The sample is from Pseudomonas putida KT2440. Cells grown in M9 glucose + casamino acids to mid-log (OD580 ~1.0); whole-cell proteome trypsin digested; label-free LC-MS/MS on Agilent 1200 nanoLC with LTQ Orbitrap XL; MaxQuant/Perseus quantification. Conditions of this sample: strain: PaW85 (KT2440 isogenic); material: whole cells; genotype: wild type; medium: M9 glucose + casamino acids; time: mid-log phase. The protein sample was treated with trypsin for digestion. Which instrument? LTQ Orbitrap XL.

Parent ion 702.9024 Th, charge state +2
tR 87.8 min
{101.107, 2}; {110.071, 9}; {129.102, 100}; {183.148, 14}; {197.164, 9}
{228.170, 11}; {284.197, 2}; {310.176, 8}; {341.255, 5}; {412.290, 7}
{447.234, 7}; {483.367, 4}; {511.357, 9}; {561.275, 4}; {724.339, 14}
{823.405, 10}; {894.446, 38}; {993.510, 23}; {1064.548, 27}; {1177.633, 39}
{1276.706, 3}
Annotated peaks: {"a(1)": 101.107, "Imm-H": 110.071, "y(1)-H2O": 129.102, "b(2)": 228.170, "internal VLA": 284.197, "y(2)": 310.176, "b(3)": 341.255, "b(4)": 412.290, "y(3)": 447.234, "a(5)": 483.367, "b(5)": 511.357, "y(4)": 561.275, "y(5)": 724.339, "y(6)": 823.405, "y(7)": 894.446, "y(8)": 993.510, "y(9)": 1064.548, "y(10)": 1177.633, "y(11)": 1276.706}
Hits:
- KVLAVAVYNHYK, probability 99%
PTMs: none
Monoisotopic mass: 1403.7925 Da
Source protein: ATP-dependent Clp protease ATP-binding subunit ClpX (clpX, Q88KI9)
Residues: 102-113
Species: Pseudomonas putida
Measured neutral mass: 1403.790 Da
Stretches of unproven order: Y11-K12